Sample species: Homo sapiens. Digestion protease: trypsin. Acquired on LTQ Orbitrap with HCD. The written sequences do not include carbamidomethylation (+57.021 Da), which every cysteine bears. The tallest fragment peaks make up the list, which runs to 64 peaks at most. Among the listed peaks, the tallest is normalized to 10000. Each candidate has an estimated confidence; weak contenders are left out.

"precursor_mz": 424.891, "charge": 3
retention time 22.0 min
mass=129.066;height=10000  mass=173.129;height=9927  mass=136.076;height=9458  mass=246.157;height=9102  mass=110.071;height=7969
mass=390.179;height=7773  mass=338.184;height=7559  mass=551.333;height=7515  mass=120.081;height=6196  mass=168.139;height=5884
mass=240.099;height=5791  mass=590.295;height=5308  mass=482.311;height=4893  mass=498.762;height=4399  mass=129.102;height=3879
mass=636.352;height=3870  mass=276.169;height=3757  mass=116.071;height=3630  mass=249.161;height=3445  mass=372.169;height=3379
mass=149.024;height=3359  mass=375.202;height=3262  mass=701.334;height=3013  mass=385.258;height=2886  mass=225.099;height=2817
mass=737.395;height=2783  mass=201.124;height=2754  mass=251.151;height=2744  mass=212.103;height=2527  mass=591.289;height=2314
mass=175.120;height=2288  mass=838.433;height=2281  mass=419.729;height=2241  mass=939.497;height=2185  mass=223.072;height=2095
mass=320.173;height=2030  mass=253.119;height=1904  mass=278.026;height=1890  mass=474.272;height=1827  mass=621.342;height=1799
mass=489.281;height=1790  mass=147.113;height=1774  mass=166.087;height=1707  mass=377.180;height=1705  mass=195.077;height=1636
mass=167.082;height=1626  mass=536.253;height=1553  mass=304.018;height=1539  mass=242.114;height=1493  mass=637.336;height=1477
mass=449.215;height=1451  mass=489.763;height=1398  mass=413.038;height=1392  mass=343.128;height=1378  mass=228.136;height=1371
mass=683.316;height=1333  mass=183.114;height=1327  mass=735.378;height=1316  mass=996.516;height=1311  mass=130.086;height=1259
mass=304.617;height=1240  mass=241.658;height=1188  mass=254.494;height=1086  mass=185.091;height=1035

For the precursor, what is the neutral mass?
Multiplying (m/z − 1.00728) by 3 gives a neutral mass of 1271.651 Da.

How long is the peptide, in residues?
It contains 11 residues.

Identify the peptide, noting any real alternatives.
1) LYGTTTFKDAR (99%)

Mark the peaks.
imm F = 120.081, imm Y = 136.076, y(1) = 175.120, y(2) = 246.157, a(2) = 249.161, y(7)(2+) = 419.729, y(4) = 489.281, y(9)-H2O(2+) = 489.763, y(9)(2+) = 498.762, y(5) = 636.352, y(6) = 737.395, y(8) = 939.497, y(9) = 996.516